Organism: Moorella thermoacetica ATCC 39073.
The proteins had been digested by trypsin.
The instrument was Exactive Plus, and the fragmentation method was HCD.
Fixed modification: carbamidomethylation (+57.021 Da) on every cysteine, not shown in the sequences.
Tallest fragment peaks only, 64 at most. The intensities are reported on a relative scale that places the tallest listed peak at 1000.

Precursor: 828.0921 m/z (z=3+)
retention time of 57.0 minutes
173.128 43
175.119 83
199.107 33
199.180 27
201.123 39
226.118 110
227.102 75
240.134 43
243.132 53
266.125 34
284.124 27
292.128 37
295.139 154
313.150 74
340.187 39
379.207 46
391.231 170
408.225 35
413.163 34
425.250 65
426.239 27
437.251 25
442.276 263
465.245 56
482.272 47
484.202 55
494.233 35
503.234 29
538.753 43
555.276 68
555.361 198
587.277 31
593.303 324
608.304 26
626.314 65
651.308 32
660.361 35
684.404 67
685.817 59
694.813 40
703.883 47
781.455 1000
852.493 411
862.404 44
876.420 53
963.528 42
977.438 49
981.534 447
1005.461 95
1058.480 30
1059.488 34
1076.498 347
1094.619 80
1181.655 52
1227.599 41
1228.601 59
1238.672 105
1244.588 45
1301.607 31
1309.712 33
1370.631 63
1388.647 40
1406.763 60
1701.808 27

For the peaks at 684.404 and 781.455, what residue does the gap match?
The two peaks differ by 97.051; this matches proline (P), residue mass 97.053.

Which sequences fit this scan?
VDLHQPGEEAPAGSLEAPELPGLR
Probability: 0.99

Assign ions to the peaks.
ion	m/z
y7	781.455
y9	981.534
y8	852.493
b10	1076.498
b5	593.303
y4	442.276
y5	555.361
y7^2	391.231
QP internal	226.118
y12	1238.672
b9	1005.461
y1	175.119
y10	1094.619
PE internal	227.102
PAGS internal	313.150
PAGSLE internal	555.276
y6	684.404
y4-17	425.250
b14-18	1370.631
y14	1406.763
b14-18^2	685.817
b4	465.245
PGEEA internal	484.202
b8	876.420
LE internal	243.132
y11	1181.655
y14^2	703.883
LHQ internal	379.207
b12	1244.588
SL-28 internal	173.128
APA internal	240.134
b10^2	538.753
y9-18	963.528
b14	1388.647
SL internal	201.123
PEL internal	340.187
b9-18^2	494.233
HQ internal	266.125
PGEE internal	413.163
b10-18 isotope	1059.488
y13	1309.712
PE-28 internal	199.107
b13^2	651.308
b13	1301.607
b11^2	587.277
b10-18	1058.480
b9^2	503.234
PGE internal	284.124
b17	1701.808
a4	437.251

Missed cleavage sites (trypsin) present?
No.